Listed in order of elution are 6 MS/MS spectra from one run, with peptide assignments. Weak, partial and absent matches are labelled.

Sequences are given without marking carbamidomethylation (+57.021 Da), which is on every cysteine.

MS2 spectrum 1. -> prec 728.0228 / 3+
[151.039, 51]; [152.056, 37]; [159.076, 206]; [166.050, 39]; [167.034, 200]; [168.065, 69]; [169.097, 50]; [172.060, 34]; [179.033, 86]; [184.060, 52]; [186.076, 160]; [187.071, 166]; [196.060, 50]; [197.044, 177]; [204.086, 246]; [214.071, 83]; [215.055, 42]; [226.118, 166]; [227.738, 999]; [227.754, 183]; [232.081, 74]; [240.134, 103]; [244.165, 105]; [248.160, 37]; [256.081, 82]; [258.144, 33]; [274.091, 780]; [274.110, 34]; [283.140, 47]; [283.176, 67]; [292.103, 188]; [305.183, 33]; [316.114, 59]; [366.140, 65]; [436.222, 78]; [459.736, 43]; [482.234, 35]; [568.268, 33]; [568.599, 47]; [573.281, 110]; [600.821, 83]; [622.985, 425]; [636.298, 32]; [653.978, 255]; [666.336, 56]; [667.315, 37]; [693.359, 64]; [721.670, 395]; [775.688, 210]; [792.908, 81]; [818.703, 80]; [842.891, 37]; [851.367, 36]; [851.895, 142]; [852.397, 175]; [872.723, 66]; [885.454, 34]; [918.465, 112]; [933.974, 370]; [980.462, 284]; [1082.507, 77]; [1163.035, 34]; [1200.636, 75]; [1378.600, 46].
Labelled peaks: {"244.165": "y2 +PK", "693.359": "y7", "918.465": "y9 +PQ", "459.736": "y9^2", "1200.636": "y12 +PGK", "600.821": "y12^2", "792.908": "y16^2", "885.454": "y18^2 +AN", "933.974": "y19^2 +P", "622.985": "y19^3", "187.071": "b2 +DA", "316.114": "b3 +E", "159.076": "a2"}
ID: DAEPANAQGQPGKPQASGYAPK - 0.90

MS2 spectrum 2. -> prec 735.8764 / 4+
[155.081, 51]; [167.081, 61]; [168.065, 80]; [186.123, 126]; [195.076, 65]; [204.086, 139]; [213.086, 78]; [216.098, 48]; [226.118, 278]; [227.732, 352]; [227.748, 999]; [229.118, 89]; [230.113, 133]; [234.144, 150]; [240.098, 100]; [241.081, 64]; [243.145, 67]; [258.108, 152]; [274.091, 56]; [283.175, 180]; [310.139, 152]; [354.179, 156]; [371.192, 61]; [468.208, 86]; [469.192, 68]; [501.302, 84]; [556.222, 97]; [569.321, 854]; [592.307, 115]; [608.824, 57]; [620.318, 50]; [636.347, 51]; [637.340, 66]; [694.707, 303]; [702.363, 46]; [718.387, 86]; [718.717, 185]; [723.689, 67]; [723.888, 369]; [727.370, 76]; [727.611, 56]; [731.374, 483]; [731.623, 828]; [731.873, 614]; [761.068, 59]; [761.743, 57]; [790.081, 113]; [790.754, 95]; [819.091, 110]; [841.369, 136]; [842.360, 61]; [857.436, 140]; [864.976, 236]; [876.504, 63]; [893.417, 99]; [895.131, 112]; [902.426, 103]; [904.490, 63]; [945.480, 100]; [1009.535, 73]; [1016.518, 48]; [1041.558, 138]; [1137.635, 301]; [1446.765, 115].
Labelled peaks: {"234.144": "y2 +SK", "501.302": "y5 +PGL", "1137.635": "y11", "569.321": "y11^2", "1446.765": "y14 +PPD", "723.888": "y14^2", "864.976": "y17^2 +PGK", "1041.558": "y20^2 +PQQ", "694.707": "y20^3", "718.387": "y21^3 +A", "761.068": "y22^3 +Q", "790.081": "y23^3 +S", "819.091": "y24^3 +S", "857.436": "y25^3 +D", "895.131": "y26^3 +L", "258.108": "b2 +QE", "371.192": "b3 +L", "902.426": "b17^2", "240.098": "b2-H2O", "241.081": "b2-NH3", "468.208": "b4-H2O", "469.192": "b4-NH3", "556.222": "b5-NH3", "841.369": "b8-H2O", "893.417": "b17-H2O^2", "230.113": "a2", "731.374": "precursor-H2O^4", "731.623": "precursor-NH3^4", "155.081": "int PG", "186.123": "int GK", "213.086": "int PD", "216.098": "int SQ", "226.118": "int PQ", "229.118": "int LD", "283.175": "int PGK", "310.139": "int PPD", "354.179": "int PQQ", "592.307": "int PGKPPD", "620.318": "int PPDPGR", "636.347": "int PQQPGK", "637.340": "int PGRPTQ", "718.717": "y21^3 isotope", "731.873": "precursor-NH3^4 isotope"}
ID: QELDSSQAPQQPGKPPDPGRPTQPGLSK - 0.90

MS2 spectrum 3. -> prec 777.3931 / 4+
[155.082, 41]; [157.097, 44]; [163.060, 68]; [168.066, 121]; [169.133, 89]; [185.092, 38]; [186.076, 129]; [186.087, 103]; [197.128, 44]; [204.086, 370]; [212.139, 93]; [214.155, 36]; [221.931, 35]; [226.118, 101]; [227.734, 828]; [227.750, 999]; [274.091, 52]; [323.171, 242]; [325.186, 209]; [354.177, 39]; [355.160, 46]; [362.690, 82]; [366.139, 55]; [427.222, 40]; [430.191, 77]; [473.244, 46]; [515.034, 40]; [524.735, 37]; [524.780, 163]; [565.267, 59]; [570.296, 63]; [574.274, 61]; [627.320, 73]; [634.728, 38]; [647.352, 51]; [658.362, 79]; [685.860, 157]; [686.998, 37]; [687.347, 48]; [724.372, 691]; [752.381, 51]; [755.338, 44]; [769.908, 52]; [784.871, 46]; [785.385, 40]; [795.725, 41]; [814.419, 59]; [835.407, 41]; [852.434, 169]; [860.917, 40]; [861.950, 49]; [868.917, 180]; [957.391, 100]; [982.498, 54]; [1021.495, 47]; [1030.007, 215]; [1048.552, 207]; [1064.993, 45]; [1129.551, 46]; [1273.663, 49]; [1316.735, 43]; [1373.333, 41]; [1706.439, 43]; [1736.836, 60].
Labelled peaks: {"473.244": "y5", "570.296": "y6 +P", "627.320": "y7 +G", "724.372": "y8 +P", "362.690": "y8^2", "852.434": "y9 +Q", "1048.552": "y11 +PV", "524.780": "y11^2", "1273.663": "y13 +PQ", "685.860": "y14^2 +P", "769.908": "y16^2 +PA", "861.950": "y18^2 +PS", "186.087": "b2 +AN", "814.419": "b8", "982.498": "b10 +PA", "784.871": "b16^2", "1736.836": "b18 +PA", "868.917": "b18^2", "1030.007": "b21^2 +PPQ", "835.407": "y9-NH3", "354.177": "b4-H2O", "355.160": "b4-NH3", "1021.495": "b21-NH3^2", "323.171": "int PPQ", "325.186": "int QPV", "647.352": "int PPQPVQ"}
ID: ANSVQASRPAPASM[Oxidation]PSPAPPQPVQPGPPGGSR - 0.90

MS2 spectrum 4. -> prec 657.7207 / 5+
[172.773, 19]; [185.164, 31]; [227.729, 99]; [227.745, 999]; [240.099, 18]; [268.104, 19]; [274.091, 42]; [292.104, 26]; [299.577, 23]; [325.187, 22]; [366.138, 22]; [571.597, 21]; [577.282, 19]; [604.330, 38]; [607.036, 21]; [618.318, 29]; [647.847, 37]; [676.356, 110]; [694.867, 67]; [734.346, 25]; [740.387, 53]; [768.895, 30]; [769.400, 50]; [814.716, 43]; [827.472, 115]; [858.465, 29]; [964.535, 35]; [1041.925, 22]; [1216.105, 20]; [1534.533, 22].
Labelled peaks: {"827.472": "y9", "964.535": "y10 +H", "604.330": "y13^2 +GSV", "647.847": "y14^2 +S", "676.356": "y15^2 +G", "740.387": "y17^2 +GA", "768.895": "y18^2 +G", "185.164": "a2", "769.400": "y18^2 isotope"}
ID: VLDGLTASSPGSGSSSGSNSGGAGSGSVHPGGTAGVLR - 0.60

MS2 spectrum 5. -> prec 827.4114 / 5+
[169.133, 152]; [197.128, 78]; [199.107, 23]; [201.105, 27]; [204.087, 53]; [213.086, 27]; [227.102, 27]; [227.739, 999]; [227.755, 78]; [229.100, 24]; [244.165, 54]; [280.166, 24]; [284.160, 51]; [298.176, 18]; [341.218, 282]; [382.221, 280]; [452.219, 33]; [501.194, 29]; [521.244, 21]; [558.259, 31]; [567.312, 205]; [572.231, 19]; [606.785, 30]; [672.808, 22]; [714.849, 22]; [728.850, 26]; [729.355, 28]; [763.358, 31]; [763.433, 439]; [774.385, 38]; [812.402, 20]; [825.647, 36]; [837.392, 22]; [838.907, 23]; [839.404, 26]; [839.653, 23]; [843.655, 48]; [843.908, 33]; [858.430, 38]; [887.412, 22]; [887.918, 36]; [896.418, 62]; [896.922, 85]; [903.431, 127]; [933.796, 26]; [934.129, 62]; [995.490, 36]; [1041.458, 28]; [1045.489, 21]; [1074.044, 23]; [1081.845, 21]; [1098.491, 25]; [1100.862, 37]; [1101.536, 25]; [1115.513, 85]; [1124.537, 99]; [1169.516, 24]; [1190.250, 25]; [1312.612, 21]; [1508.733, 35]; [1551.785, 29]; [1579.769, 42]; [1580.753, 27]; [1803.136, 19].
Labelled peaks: {"244.165": "y2 +PK", "341.218": "y3 +P", "567.312": "y5 +PE", "284.160": "y5^2", "763.433": "y7 +PV", "382.221": "y7^2", "521.244": "b5", "774.385": "b8 +GPV", "903.431": "b9 +E", "452.219": "b9^2", "1115.513": "b11 +PD", "558.259": "b11^2", "606.785": "b12^2 +P", "728.850": "b14^2 +ML", "896.418": "b17^2 +SFT", "858.430": "b24^3", "933.796": "b26^3 +PE", "1098.491": "b11-NH3", "763.358": "b15-H2O^2", "887.412": "b17-H2O^2", "169.133": "int PV-CO", "197.128": "int PV", "199.107": "int TP", "201.105": "int PM-CO", "213.086": "int PD", "227.102": "int EP", "229.100": "int PM", "280.166": "int TPV-H2O", "298.176": "int TPV", "501.194": "int PSSGDG", "729.355": "b14^2 isotope", "887.918": "b17-H2O^2 isotope", "896.922": "b17^2 isotope", "934.129": "b26^3 isotope"}
ID: APSHQGPVEPDPMLSFTPVTLQSRPEPSSGDGAPVPEPPK - 0.90

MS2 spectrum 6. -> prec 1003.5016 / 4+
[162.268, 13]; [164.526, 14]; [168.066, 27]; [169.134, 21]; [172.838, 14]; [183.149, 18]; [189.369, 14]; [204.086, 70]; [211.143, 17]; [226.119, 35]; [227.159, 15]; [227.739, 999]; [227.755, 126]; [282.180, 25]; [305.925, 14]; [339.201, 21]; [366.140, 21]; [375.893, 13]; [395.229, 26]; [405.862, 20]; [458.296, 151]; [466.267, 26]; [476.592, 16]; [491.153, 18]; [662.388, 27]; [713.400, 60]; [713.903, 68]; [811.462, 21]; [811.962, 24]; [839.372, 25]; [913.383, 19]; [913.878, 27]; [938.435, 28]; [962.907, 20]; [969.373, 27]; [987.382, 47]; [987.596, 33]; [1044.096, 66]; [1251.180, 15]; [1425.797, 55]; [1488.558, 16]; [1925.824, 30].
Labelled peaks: {"458.296": "y4", "1425.797": "y14", "713.400": "y14^2", "811.462": "y16^2 +PV", "1044.096": "y21^2", "491.153": "b4", "987.382": "b9", "969.373": "b9-H2O", "713.903": "y14^2 isotope", "811.962": "y16^2 isotope"}
ID: CQDSPNPTSPQDCPQIVPSPLAPVPTGGSQDILVPLTK - 0.60

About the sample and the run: Digestion enzyme: trypsin. MS/MS fragmentation: HCD.